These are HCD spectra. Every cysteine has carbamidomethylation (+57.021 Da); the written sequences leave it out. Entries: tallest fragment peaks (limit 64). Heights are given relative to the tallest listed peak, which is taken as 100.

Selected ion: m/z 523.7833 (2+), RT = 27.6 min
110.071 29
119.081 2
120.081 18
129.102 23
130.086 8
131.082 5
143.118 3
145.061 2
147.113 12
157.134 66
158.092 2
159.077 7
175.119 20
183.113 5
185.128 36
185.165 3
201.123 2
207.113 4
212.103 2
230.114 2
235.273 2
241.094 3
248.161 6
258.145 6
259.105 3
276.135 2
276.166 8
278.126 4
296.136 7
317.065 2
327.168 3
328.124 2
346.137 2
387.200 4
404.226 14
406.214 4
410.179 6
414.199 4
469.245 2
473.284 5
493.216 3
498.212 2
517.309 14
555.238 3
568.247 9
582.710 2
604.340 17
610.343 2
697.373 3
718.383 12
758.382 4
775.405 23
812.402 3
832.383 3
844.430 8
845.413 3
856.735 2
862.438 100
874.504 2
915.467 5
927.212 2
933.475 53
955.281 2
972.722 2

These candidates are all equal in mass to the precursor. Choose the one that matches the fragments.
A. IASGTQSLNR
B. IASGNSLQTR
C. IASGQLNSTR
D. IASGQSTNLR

B (IASGNSLQTR).

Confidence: confident
Identified fragments:
ion	m/z
y8	862.438
a2	157.134
y9	933.475
b2	185.128
y7	775.405
y1	175.119
y5	604.340
y4	517.309
y3	404.226
y6	718.383
y2	276.166
y8-H2O	844.430
y9-H2O	915.467
internal SL-H2O	183.113
y3-NH3	387.200
y7-NH3	758.382
y8-NH3	845.413
internal SGN	259.105
internal SGN-H2O	241.094
internal SL	201.123
internal QT-H2O	212.103
internal SGNS	346.137
y1-NH3	158.092
internal SG	145.061
internal QT	230.114
Likely co-fragmented peptide: SAHGTNPASAHMAGMK [z=3] - y1 147.113, b2 159.077, b3 296.136, y4 406.214, b6 568.247, y8 832.383